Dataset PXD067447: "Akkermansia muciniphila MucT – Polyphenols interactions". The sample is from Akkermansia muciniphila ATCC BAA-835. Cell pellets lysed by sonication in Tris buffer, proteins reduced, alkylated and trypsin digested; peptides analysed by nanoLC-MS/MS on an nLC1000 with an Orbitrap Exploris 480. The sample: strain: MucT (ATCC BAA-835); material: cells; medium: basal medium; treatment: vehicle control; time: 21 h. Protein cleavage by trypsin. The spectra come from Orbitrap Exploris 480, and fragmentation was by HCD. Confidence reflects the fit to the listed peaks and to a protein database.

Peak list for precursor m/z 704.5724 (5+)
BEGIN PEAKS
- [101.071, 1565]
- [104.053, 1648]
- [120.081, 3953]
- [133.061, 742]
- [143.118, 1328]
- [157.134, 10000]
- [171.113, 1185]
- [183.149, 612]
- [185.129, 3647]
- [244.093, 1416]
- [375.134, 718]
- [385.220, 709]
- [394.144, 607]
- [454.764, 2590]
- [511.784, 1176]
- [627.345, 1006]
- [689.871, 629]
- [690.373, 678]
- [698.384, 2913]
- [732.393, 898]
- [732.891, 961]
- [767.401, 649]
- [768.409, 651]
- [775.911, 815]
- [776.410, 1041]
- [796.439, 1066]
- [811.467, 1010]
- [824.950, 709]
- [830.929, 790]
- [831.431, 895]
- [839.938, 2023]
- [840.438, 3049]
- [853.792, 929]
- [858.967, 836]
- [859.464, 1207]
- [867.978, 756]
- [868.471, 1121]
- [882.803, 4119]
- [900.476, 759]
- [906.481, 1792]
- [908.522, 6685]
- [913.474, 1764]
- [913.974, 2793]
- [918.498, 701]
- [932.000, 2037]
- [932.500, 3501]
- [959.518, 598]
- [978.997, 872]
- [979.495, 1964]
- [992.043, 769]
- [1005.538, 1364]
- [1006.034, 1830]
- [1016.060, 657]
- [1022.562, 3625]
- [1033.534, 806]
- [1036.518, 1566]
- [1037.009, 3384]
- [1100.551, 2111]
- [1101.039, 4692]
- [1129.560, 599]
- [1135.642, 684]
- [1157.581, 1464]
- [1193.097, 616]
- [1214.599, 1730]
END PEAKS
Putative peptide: ALSAVVRDFFGRSQLSQFMDQINPLAELTHK (confidence 0.90)
Modified residues: none; Elemental formula: C157H248N44O46S; Calculated monoisotopic mass: 3517.8140 Da; Precursor mass error: +3.3 ppm; Bonds covered: 13 of 30; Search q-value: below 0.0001; From protein: DNA-directed RNA polymerase subunit beta (rpoB, B2UQY2); Observed mass: 3517.826 Da
Explained peaks: imm. Q (101.071); imm. M (104.053); imm. F (120.081); internal AV-CO (143.118); a2+ (157.134); internal AV (171.113); b2+ (185.129); internal DQ (244.093); internal MDQ (375.134); y3+ (385.220); internal FMD (394.144); y8++ (454.764); y9++ (511.784); y5+ (627.345); y12++ (689.871); y12++ M+1 (690.373); y6+ (698.384); y7+ (811.467); b16-H2O++ (858.967); b16-NH3++ (859.464); b16++ (867.978); y8+ (908.522); b17++ (932.000); b17++ M+1 (932.500); b18++ (1005.538); b18++ M+1 (1006.034); y9+ (1022.562); y19++ (1100.551); y10+ (1135.642)